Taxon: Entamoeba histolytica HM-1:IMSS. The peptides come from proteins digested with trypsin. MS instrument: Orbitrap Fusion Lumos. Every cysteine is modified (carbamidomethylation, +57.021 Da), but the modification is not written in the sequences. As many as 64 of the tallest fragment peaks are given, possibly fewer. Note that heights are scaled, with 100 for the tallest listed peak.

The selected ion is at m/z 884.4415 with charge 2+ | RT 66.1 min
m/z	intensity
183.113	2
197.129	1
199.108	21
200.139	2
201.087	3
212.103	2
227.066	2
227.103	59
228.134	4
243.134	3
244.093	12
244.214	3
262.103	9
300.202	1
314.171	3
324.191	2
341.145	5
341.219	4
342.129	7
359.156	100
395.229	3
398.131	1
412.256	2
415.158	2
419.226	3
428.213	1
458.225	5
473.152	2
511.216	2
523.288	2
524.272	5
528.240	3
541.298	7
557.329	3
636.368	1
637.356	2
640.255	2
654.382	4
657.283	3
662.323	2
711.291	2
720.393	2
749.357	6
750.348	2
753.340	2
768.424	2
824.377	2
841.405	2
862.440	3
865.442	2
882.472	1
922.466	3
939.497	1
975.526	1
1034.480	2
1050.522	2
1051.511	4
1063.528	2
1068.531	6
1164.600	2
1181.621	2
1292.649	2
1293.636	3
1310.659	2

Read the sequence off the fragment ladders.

The precursor m/z of 884.4415 at charge 2+ translates to a neutral mass of 1766.868 Da.

y ladder (C-terminus first), start = water + proton (19.018):
y2 262.103: +243.085 = a mass that would fit D + Q, or E + N, or G + W
y3 359.156: +97.053 = P
y4 458.225: +99.069 = V
The gap from the last y ion to the whole peptide (MH+) is 1309.65, which corresponds to a stretch that the mass alone does not identify

b series, N-terminal end first, starting from the mass of a proton (1.007):
b2 228.134: +227.127 = a mass that would fit A + R, or L/I + N, or Q + V
b3 341.219: +113.085 = L/I
b4 412.256: +71.037 = A
b5 541.298: +129.042 = E
b6 654.382: +113.084 = L/I
b7 768.424: +114.042 = N
b8 882.472: +114.048 = N
b9 939.497: +57.025 = G
b10 1068.531: +129.034 = E
b11 1181.621: +113.090 = L/I
b12 1310.659: +129.038 = E

Sequence with mass gaps: (227.127 Da)LAELNNGELEVP(243.085 Da). L is written for L/I.

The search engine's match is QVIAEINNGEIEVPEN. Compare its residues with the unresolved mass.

The gap of 227.127 is QV, calculated 227.127.
The gap of 243.085 is EN, calculated 243.086.
Total: 1766.869 Da calculated, 1766.868 Da from the precursor.

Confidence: 99%
Annotation: 262.103 is y2 | 359.156 is y3 | 458.225 is y4 | 228.134 is b2 | 341.219 is b3 | 412.256 is b4 | 541.298 is b5 | 654.382 is b6 | 768.424 is b7 | 882.472 is b8 | 939.497 is b9 | 1068.531 is b10 | 1181.621 is b11 | 1310.659 is b12 | 244.093 is y2-H2O | 341.145 is y3-H2O | 342.129 is y3-NH3 | 324.191 is b3-NH3 | 395.229 is b4-NH3 | 523.288 is b5-H2O | 524.272 is b5-NH3 | 636.368 is b6-H2O | 637.356 is b6-NH3 | 865.442 is b8-NH3 | 922.466 is b9-NH3 | 1050.522 is b10-H2O | 1051.511 is b10-NH3 | 1164.600 is b11-NH3 | 1292.649 is b12-H2O | 1293.636 is b12-NH3 | 200.139 is a2 | 197.129 is internal VP | 199.108 is internal PE-CO | 201.087 is internal AE | 227.103 is internal PE | 243.134 is internal EI | 314.171 is internal IAE | 415.158 is internal NNGE | 428.213 is internal AEIN